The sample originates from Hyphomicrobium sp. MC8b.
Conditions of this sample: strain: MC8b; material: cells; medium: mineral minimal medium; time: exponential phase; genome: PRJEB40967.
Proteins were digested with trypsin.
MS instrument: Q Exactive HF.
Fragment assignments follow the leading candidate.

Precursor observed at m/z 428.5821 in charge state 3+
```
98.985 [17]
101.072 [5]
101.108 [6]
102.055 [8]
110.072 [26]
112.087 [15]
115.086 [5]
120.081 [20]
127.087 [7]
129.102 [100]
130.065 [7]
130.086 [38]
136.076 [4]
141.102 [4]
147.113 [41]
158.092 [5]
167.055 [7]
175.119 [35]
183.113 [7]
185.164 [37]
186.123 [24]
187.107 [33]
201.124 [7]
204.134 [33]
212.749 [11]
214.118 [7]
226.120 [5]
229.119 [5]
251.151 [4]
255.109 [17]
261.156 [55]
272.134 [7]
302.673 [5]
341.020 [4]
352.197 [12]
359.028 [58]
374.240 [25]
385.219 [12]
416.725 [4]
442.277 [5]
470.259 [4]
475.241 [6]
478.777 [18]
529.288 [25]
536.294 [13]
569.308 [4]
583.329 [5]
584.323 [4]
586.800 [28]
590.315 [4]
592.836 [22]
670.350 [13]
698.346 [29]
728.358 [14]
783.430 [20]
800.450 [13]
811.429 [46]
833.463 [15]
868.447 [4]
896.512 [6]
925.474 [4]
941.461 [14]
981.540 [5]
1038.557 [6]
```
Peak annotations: 147.113 y1, 204.134 y2, 261.156 y3, 590.315 y6, 800.450 y8, 478.777 y9++, 536.294 y10++, 592.836 y11++, 129.102 y1-H2O, 130.086 y1-NH3, 186.123 y2-H2O, 187.107 y2-NH3, 783.430 y8-NH3, 584.323 y11-NH3++, 185.164 a2, 214.118 int. VGG, 385.219 int. LDR, 101.108 immonium K, 112.087 immonium R-NH3
Possible identities:
  VLDRPLSE(+14.02)VGGK, 0.55